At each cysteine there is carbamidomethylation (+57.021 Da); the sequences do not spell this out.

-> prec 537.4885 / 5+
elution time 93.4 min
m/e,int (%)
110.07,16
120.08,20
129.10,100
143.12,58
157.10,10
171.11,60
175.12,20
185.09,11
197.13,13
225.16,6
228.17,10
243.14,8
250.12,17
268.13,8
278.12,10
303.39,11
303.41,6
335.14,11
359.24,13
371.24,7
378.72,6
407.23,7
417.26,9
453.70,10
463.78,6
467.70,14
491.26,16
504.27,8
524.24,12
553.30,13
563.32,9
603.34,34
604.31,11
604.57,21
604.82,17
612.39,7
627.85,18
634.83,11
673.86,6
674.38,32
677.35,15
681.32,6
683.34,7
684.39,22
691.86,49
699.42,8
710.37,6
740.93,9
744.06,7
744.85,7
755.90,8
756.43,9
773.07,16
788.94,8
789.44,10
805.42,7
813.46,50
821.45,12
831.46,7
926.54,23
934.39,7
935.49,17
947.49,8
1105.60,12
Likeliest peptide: VAVPSTVHCDHLIEAQIGGPKDLAR
Match probability: 99%
Modifications: only the fixed ones
Chemical formula: C116H191N35O36S
Explained intensity: 38%
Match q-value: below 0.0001
Precursor neutral mass: 2682.406 Da
Order not fixed by the main ion series: V1-A2, H8-H11, A15-Q16, P20-D22, L23-A24
Peak annotations: 110.07 = Imm-H, 143.12 = a(2), 171.11 = b(2), 175.12 = y(1), 359.24 = y(3), 378.72 = y(7)(2+), 407.23 = y(8)(2+), 463.78 = y(9)(2+), 563.32 = y(11)(2+), 627.85 = y(12)(2+), 677.35 = y(18)(3+), 684.39 = y(13)(2+), 699.42 = y(6), 710.37 = y(19)(3+), 740.93 = y(14)(2+), 744.06 = y(20)(3+), 756.43 = y(7), 773.07 = y(21)(3+), 805.42 = y(22)(3+), 813.46 = y(8), 926.54 = y(9)

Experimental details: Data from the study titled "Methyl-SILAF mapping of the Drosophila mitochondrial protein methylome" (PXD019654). Organism: Drosophila melanogaster. The enzyme used for digestion was trypsin. Fragmentation: HCD.